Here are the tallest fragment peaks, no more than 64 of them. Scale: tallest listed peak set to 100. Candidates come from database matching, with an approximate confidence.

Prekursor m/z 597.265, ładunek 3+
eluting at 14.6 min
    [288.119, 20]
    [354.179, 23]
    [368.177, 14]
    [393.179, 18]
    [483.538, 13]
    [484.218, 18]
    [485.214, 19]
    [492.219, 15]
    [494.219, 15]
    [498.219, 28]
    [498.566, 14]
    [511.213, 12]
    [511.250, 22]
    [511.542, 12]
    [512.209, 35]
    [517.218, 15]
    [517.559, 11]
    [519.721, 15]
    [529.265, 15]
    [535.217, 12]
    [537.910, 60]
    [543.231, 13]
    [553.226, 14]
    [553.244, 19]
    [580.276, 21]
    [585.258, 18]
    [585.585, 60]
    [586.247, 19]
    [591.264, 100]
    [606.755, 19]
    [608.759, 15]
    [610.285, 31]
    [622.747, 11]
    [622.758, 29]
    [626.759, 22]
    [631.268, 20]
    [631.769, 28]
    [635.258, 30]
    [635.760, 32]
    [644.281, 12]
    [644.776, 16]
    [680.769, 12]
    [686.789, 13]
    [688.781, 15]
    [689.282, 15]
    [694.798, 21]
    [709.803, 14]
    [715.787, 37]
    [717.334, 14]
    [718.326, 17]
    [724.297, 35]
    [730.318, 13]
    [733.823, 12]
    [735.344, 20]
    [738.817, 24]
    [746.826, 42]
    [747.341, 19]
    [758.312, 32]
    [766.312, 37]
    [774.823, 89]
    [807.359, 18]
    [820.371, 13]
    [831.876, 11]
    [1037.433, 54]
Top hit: QLTADSHPSYHTDGFN [fairly confident]
Mods: none | Share of listed intensity explained: 43% | Bond coverage: 6 of 15 | Taxon: Mus musculus | Measured neutral mass: 1788.773 Da | Stretches of unproven order: Q1-L2, S6-H7, P8-H11, T12-N16
Fragment matches: 288.119 int. TAD | 368.177 b7-H2O++ | 485.214 int. HPSY | 511.250 b5-H2O | 529.265 b5 | 535.217 y5-H2O | 553.226 y5 | 591.264 precursor-H2O+++ | 610.285 b11-H2O++ | 622.747 y11-NH3++ | 631.268 y11++ | 631.769 y11++ M+1 | 688.781 y12++ | 689.282 y12++ M+1 | 715.787 y13-NH3++ | 724.297 y13++ | 735.344 b7-H2O | 746.826 b14-H2O++ | 766.312 y14-NH3++ | 774.823 y14++ | 1037.433 y9

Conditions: Sample origin: Mus musculus. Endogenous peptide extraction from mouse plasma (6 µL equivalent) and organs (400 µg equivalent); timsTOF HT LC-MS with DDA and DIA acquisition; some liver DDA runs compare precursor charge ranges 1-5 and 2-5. Take into account that no protease digestion was applied to these peptides. Which instrument? timsTOF HT.